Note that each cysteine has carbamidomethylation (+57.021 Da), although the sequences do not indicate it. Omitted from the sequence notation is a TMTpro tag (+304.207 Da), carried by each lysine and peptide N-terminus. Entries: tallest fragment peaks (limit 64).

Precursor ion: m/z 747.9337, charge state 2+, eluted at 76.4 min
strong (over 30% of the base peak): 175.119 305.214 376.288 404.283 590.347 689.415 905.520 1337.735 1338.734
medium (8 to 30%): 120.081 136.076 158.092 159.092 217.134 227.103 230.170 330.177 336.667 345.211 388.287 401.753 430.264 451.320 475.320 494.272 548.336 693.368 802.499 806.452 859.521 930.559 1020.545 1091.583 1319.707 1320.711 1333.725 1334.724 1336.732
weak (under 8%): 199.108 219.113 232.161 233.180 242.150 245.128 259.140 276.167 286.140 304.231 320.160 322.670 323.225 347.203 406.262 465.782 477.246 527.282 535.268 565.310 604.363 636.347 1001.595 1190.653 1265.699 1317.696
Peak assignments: 120.081 imm(F) | 158.092 y1-NH3 | 175.119 y1 | 219.113 int. AF | 242.150 int. LGA | 259.140 y2-NH3 | 276.167 y2 | 286.140 int. ADV | 305.214 whole tag | 320.160 int. FAT | 330.177 y3-NH3 | 347.203 y3 | 376.288 a1 | 404.283 b1 | 475.320 b2 | 477.246 y4-NH3 | 494.272 y4 | 565.310 y5 | 590.347 b3 | 636.347 y6 | 689.415 b4 | 693.368 y7 | 802.499 b5 | 806.452 y8 | 859.521 b6 | 905.520 y9 | 930.559 b7 | 1001.595 b8 | 1020.545 y10 | 1091.583 y11
Best candidate: VADVLGAAFATR (almost certain)
Mods: only the fixed ones
Formula: C61[13C]7H112N16[15N]2O19
Calculated mass: 1493.8527 Da
Precursor mass error: +0.1 ppm
Cleavages seen: 11 of 11
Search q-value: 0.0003
Protein: Deubiquitinating protein VCPIP1 (Vcpip1, Q8CF97)
Protein's organism: Rattus norvegicus
Observed mass: 1493.853 Da
Stretches of unproven order: none

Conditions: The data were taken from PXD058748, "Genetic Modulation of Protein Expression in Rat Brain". The biological material was derived from Rattus norvegicus. Sample details: material: whole brain. The protease used was trypsin. Instrument used: Orbitrap Fusion. Fragmentation used: HCD.